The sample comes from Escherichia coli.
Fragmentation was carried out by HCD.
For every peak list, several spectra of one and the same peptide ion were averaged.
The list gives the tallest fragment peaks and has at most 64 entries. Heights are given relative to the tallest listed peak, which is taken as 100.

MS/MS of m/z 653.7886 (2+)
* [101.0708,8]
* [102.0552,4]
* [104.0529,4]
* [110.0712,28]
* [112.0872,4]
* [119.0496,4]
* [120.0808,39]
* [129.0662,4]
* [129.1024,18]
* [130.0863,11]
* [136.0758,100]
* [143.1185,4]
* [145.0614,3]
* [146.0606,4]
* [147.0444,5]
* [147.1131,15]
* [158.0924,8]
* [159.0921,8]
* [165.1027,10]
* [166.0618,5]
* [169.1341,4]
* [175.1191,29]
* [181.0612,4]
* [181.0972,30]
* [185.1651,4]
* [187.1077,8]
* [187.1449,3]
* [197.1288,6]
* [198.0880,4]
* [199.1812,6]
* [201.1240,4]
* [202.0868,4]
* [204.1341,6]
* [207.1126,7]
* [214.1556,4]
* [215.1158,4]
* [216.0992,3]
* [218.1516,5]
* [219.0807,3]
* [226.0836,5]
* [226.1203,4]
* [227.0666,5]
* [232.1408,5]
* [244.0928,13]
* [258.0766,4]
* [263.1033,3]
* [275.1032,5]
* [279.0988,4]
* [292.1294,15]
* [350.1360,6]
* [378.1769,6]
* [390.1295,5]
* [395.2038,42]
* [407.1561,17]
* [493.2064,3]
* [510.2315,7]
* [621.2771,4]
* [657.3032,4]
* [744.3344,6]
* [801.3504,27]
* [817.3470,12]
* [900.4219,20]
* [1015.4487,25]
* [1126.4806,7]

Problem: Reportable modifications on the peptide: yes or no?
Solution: Yes, record oxidation on Q2.

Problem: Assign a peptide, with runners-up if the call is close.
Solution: FQ(+15.99)DVGSFDYGR
Probability correct: 99%
Not ruled out: none close

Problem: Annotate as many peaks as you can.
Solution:
Y immonium 136.0758
y3 395.2038
F immonium 120.0808
y1 175.1191
y7 801.3504
y9 1015.4487
y8 900.4219
b3 407.1561
b2 292.1294
y1-NH3 158.0924
y4 510.2315
y6 744.3344
SFD internal 350.1360
y3-NH3 378.1769
b2-NH3 275.1032
y2 232.1408
b3-NH3 390.1295
DY internal 279.0988
R-NH3 immonium 112.0872
y5 657.3032
y2-NH3 215.1158
GS internal 145.0614
y4-NH3 493.2064
FD internal 263.1033

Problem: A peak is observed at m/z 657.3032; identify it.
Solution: That's y5 at m/z 657.3032, in other words the last 5 residues (FDYGR), charge 1+.